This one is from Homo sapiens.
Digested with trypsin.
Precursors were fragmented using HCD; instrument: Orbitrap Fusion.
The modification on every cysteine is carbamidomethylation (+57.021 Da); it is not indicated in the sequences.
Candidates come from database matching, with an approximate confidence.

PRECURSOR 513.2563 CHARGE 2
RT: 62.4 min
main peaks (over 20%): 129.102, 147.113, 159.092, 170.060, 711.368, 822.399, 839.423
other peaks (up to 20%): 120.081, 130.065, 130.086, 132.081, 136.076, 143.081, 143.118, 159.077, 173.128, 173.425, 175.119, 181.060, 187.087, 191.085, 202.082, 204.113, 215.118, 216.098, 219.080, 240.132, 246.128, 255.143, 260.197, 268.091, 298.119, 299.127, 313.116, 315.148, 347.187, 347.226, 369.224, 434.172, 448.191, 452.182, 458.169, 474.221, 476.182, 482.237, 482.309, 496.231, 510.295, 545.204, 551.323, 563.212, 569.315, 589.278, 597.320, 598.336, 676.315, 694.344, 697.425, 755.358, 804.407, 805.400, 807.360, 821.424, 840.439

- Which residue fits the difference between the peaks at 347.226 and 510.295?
  Gap of 163.069 observed, consistent with residue mass 163.063 for tyrosine (Y).

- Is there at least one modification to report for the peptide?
  No, none.

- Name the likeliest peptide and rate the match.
  WQNSYSIK (0.99)

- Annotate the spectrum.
  y1-H2O at 129.102, y1-NH3 at 130.086, imm(Y) at 136.076, y1 at 147.113, imm(W) at 159.092, internal NS at 202.082, y2 at 260.197, b2-NH3 at 298.119, b2 at 315.148, y6-H2O++ at 347.187, y3 at 347.226, y4 at 510.295, y5 at 597.320, y6-NH3 at 694.344, y6 at 711.368, y7-H2O at 821.424, y7-NH3 at 822.399, y7 at 839.423

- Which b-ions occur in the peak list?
  b2.

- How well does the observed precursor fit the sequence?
  Calculation gives m/z 513.2562, hence an error of +0.2 ppm.

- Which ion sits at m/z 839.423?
  m/z 839.423 is identified as y7, representing the last 7 residues (QNSYSIK), charge 1+.